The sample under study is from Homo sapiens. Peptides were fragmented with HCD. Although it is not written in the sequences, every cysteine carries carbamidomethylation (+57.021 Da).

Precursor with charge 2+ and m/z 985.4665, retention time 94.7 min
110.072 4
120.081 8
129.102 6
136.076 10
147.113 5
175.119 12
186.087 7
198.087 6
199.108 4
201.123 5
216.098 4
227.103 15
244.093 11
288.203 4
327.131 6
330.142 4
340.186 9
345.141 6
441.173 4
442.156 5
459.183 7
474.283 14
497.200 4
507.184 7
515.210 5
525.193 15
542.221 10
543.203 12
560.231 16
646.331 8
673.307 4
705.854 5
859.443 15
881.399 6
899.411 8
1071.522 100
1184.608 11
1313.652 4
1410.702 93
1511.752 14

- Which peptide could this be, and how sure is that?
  {"GSANETPEIPDNVGDWLR": "almost certain"}

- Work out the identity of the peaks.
  175.119 (y1), 186.087 (internal AN), 198.087 (b3-H2O), 199.108 (internal TP), 216.098 (b3), 227.103 (internal PE), 244.093 (internal NE), 288.203 (y2), 327.131 (internal PDN), 330.142 (b4), 340.186 (internal PEI), 345.141 (internal NET), 441.173 (b5-H2O), 442.156 (b5-NH3), 459.183 (b5), 474.283 (y3), 542.221 (b6-H2O), 543.203 (b6-NH3), 560.231 (b6), 646.331 (y5), 705.854 (y12++), 859.443 (y7), 881.399 (b9-H2O), 899.411 (b9), 1071.522 (y9), 1184.608 (y10), 1313.652 (y11), 1410.702 (y12), 1511.752 (y13)

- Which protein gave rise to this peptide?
  Mitochondrial import receptor subunit TOM6 homolog (TOMM6, Q96B49), residues 12 to 29.

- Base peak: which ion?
  The peak at m/z 1071.522 comes from y9, that is, the last 9 residues (PDNVGDWLR), charge 1+.

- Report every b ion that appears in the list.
  b3, b4, b5, b6 and b9.

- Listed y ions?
  y1, y2, y3, y5, y7, y9, y10, y11, y12 and y13.